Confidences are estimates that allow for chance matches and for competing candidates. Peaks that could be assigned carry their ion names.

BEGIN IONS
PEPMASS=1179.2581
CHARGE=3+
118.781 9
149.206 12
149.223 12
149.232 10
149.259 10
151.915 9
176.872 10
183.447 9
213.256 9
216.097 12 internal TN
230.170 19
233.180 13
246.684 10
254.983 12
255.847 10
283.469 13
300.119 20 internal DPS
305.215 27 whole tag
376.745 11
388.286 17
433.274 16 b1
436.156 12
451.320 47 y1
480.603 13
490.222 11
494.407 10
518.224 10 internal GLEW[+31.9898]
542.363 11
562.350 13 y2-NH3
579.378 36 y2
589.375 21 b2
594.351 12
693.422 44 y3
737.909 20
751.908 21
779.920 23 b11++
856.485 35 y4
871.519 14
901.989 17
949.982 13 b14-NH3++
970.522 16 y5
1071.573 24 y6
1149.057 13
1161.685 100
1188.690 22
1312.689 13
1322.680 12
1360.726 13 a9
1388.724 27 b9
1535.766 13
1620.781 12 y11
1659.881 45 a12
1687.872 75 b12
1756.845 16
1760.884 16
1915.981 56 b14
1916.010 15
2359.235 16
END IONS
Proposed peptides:
1) [+304.2071]-QRPGQGLEW[+31.9898]IGEIDPSDSYTNYNQK[+304.2071] (0.80)
Measured neutral mass: 3534.752 Da

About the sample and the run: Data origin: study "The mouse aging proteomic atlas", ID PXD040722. Source species: Mus musculus. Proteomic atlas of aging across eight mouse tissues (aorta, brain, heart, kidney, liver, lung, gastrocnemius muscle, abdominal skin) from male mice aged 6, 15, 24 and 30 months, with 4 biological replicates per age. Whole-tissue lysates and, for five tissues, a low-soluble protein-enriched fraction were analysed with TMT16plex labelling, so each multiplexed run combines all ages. Sample details: strain: C57BL/6J; genotype: wild type; mixed in run: ages 6, 15, 24 and 30 months. The peptides come from proteins digested with trypsin. Data acquired on Orbitrap Fusion Lumos.